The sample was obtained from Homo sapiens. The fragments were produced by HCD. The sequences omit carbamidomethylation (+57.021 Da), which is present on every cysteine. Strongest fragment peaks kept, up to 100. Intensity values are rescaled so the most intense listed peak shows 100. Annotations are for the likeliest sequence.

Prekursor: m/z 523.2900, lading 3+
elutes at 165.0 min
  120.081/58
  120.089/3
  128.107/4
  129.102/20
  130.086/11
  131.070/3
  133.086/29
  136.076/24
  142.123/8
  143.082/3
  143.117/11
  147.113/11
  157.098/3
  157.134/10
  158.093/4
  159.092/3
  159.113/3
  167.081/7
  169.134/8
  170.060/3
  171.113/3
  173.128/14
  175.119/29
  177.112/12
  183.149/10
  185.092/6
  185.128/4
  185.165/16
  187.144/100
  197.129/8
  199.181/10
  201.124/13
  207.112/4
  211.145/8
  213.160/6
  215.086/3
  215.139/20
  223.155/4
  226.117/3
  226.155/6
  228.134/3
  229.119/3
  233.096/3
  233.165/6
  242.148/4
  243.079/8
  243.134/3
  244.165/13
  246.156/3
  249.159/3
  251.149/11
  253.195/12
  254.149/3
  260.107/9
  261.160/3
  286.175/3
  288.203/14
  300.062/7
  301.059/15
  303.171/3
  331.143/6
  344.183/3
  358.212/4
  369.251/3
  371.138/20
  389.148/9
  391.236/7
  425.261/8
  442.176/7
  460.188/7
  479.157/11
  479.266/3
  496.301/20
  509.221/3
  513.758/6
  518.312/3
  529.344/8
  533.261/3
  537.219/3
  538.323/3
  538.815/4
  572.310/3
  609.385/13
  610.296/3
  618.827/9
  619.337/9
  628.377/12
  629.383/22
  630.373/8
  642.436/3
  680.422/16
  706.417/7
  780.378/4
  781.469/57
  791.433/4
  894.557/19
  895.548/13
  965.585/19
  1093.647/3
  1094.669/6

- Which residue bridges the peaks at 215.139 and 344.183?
  Peak-to-peak difference 129.044; matches glutamate (E), residue mass 129.043.

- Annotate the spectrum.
  158.093,y1-NH3
175.119,y1
187.144,a2
197.129,b2-H2O
215.139,b2
286.175,int AIT
288.203,y2
331.143,int MQA
344.183,b3
371.138,int EMQ-H2O
389.148,int EMQ
391.236,y7++
425.261,y3
460.188,int EMQA
496.301,y4
538.323,y10-H2O++
538.815,y10-NH3++
609.385,y5
680.422,y6
781.469,y7
894.557,y8
965.585,y9
1093.647,y10

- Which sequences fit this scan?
    TIEMQAITALAHLR - almost certain, 99%

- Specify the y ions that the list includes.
  y1, y2, y3, y4, y5, y6, y7, y8, y9 and y10.

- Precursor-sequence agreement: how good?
  By calculation the m/z is 523.2923, which means an error of -4.5 ppm.

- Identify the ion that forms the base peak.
  The m/z 187.144 peak is a2, meaning the first 2 residues (TI), charge 1+, minus CO.